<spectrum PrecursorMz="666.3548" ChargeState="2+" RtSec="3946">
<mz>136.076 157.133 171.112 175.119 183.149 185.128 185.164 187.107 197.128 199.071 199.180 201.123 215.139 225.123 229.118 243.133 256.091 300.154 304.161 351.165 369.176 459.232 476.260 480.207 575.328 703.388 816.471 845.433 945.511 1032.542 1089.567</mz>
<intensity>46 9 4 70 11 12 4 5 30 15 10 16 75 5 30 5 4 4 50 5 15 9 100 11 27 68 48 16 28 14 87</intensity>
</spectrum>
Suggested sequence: EIGSQ[Deamidated]IQVPGFR [99%]
Formula: C59H94N16O19 | Precursor mass error: +5.2 ppm | Intensity explained: 71% | Bonds covered: 8 of 11
Ions assigned: y1 at 175.119, y4 at 476.260, y5 at 575.328, y6 at 703.388, y7 at 816.471, y8 at 945.511, y9 at 1032.542, y10 at 1089.567, b2 at 243.133, b3 at 300.154, y4-NH3 at 459.232, b2-H2O at 225.123, b4-H2O at 369.176, a2 at 215.139, internal IG at 171.112, internal VP at 197.128

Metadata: Ancient dental calculus from individuals at archaeological sites in the Eastern Eurasian steppe was analysed by shotgun proteomics to detect dietary milk proteins. The aim was to date the onset of ruminant and horse dairying across about 5000 years. Recorded for this sample: organism: Homo sapiens (ancient); material: dental calculus; extract: demineralized, SP3 protein extraction. Digestion was done with trypsin. Instrument for these spectra: Q Exactive.